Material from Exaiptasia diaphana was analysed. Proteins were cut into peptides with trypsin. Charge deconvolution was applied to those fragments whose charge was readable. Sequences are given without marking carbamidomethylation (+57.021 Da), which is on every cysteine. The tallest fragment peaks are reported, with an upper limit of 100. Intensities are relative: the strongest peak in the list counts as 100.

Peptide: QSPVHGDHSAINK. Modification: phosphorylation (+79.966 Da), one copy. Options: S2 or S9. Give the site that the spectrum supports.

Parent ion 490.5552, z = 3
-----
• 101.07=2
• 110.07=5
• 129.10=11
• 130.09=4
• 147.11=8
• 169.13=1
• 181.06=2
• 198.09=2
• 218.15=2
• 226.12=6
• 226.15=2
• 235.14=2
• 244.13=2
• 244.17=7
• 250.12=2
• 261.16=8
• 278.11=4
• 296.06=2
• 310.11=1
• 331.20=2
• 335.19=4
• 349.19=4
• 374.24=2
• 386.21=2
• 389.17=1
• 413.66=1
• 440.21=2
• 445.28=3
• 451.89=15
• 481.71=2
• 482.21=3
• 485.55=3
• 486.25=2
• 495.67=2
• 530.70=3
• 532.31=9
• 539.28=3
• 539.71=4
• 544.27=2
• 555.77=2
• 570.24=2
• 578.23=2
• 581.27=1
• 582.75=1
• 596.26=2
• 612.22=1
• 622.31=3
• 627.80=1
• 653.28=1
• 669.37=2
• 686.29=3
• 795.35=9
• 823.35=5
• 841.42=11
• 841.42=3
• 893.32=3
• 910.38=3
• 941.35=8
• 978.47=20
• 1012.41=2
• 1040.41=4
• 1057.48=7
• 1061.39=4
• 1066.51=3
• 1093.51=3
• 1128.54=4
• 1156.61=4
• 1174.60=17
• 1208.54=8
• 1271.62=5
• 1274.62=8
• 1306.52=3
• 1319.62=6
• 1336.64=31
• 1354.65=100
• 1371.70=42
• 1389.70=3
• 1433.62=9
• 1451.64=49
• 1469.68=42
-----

The site is S2, and the peptide is written QS[Phospho]PVHGDHSAINK. Judged by y8+ at 841.42, y9+ at 978.47 and y11+ at 1174.60, the fit is to S2 and not to S9.

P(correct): 99%
Peak identities: 101.07 = a1+, 110.07 = imm. H, 129.10 = y1-H2O+, 130.09 = y1-NH3+, 147.11 = y1+, 198.09 = b2-H3PO4+, 244.13 = y2-NH3+, 261.16 = y2+, 296.06 = b2+, 310.11 = internal HGD, 335.19 = y6++, 374.24 = y3+, 386.21 = internal SAIN, 445.28 = y4+, 532.31 = y5+, 539.28 = y10++, 539.71 = b10-H2O++, 612.22 = b5-NH3+, 622.31 = y12-H3PO4++, 653.28 = b12-H2O++, 669.37 = y6+, 841.42 = y8+, 978.47 = y9+, 1174.60 = y11+, 1306.52 = b12-NH3+